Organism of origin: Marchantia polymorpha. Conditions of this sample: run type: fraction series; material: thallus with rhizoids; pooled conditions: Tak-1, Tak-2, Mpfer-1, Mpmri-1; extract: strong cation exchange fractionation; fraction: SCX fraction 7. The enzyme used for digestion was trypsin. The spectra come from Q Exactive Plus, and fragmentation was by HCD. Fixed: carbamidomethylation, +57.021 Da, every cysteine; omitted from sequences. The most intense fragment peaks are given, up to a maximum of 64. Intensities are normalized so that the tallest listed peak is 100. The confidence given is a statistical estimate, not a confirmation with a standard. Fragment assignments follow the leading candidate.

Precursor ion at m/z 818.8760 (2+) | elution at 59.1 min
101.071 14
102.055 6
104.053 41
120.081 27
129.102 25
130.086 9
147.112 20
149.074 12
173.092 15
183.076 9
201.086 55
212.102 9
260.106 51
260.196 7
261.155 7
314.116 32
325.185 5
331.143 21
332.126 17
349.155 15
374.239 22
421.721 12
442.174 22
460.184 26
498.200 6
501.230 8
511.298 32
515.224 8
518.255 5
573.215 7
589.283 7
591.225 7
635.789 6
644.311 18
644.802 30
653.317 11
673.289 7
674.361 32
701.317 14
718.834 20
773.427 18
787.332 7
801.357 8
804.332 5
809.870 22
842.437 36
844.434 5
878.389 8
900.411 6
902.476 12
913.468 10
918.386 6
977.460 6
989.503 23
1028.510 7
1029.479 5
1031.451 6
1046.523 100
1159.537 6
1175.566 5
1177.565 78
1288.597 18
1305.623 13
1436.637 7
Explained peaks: y1 147.112, y2 260.196, y3 374.239, y4 511.298, y5 674.361, y6 773.427, y7 902.476, y8 989.503, y9 1046.523, y10 1177.565, y10^2 589.283, y11 1305.623, y11^2 653.317, y12^2 718.834, b2 201.086, b3 332.126, b4 460.184, b5 591.225, y1-H2O 129.102, y1-NH3 130.086, y9-H2O 1028.510, y11-NH3 1288.597, y11-H2O^2 644.311, y11-NH3^2 644.802, b2-H2O 183.076, b3-H2O 314.116, b4-H2O 442.174, b5-H2O 573.215, a1 102.055, a2 173.092, p-H2O^2 809.870, MQ internal 260.106, AMQ internal 331.143, immonium Q 101.071, immonium M 104.053
Proposed peptides:
- EAMQMGSEVYHNLK | 99%
Chemical formula: C69H109N19O23S2; Theoretical neutral mass: 1635.7385 Da; Matched intensity: 76%; Bond coverage: 12 of 13; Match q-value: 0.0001; Observed mass: 1635.737 Da
Probable second peptide in the scan: KYGQDATNVGDEGGFAPNIQENK/3 at m/z 818.05, with y2 261.155, y4 518.255, y7 842.437, y8 913.468, b9 977.460